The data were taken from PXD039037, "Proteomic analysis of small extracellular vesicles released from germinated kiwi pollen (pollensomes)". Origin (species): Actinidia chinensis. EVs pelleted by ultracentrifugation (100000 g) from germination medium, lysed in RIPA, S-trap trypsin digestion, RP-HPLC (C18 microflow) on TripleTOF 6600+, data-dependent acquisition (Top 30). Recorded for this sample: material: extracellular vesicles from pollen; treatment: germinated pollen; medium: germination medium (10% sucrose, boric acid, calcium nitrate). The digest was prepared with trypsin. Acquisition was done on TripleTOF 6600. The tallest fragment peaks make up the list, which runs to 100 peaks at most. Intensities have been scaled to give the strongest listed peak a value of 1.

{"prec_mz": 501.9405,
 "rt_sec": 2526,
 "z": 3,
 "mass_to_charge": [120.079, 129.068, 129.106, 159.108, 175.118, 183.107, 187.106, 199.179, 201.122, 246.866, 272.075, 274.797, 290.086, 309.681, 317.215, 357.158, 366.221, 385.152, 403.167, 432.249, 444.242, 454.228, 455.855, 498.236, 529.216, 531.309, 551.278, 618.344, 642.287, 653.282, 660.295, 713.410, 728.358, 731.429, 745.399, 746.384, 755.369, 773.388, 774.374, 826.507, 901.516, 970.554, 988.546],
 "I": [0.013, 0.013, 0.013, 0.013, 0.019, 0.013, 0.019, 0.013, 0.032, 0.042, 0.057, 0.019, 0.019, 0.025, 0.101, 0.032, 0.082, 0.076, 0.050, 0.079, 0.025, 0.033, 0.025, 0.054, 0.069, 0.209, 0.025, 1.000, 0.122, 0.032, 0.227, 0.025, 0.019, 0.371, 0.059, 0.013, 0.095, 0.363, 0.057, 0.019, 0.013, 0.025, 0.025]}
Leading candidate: EC[Carbamidomethyl]ILSGLLSVDGLK
Est. probability: 99%
Next best: none
Error: -1.2 ppm
Matched intensity: 83%
Bonds covered: 8 of 13
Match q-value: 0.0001
Measured neutral mass: 1502.800 Da
Order not shown by the fragments: E1-C2, L4-G6, G12-K14
Annotated peaks: b2-H2O = 272.075; b2 = 290.086; y6++ = 309.681; y3 = 317.215; y7++ = 366.221; b3-H2O = 385.152; b3 = 403.167; y4 = 432.249; b4-H2O = 498.236; y5 = 531.309; y6 = 618.344; b6-H2O = 642.287; b6 = 660.295; y7-H2O = 713.410; y7 = 731.429; b7-H2O = 755.369; b7 = 773.388; y8-H2O = 826.507; y10-H2O = 970.554